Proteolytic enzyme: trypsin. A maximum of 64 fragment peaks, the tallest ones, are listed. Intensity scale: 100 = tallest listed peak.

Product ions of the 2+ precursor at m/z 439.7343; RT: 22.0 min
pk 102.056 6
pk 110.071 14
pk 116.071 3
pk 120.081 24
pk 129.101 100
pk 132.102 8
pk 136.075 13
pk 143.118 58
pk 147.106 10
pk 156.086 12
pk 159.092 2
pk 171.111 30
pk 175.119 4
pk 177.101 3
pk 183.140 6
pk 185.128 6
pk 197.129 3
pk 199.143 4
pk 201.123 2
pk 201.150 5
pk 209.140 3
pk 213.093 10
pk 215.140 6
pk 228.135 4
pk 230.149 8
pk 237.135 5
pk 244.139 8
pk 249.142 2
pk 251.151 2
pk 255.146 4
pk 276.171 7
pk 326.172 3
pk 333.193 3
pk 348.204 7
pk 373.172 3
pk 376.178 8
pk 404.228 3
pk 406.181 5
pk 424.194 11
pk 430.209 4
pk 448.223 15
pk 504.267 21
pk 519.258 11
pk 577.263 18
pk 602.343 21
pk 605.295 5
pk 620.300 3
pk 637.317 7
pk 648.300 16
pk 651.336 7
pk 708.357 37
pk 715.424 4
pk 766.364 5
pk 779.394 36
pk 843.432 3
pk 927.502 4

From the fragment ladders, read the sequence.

Charge 2+ and m/z 439.7343 put the neutral mass of the precursor at 877.454 Da.

y ions, from the C-terminus, starting at water plus a proton (19.018):
y1 132.102: +113.084 = L/I
y ion 504.267: +372.165 = maybe W + W
y ion 651.336: +147.069 = F
y ion 708.357: +57.021 = G
y ion 779.394: +71.037 = A
Delta mass, final y ion to intact peptide (MH+): 99.07 = V

Reading the b ions from the N-terminus, with a proton (1.007) as the start:
b2 171.111: +170.104 = a gap that could be A + V, or G + L/I
b3 228.135: +57.024 = G

Together the steps give VAGF(372.165 Da)L, with each open stretch written as its mass. L stands for leucine or isoleucine, which have the same mass.

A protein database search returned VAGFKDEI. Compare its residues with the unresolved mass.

372.165: KDE, 372.164 by calculation
Total: 877.455 Da calculated, 877.454 Da from the precursor.

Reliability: near certain
Ions assigned:
143.118,a2
708.357,y6
779.394,y7
171.111,b2
120.081,Imm-F
504.267,y4
448.223,int(GFKD)
132.102,y1
651.336,y5
102.056,Imm-E
228.135,b3
404.228,int(AGFK)
326.172,y5(2+)
373.172,int(KDE)
333.193,int(GFK)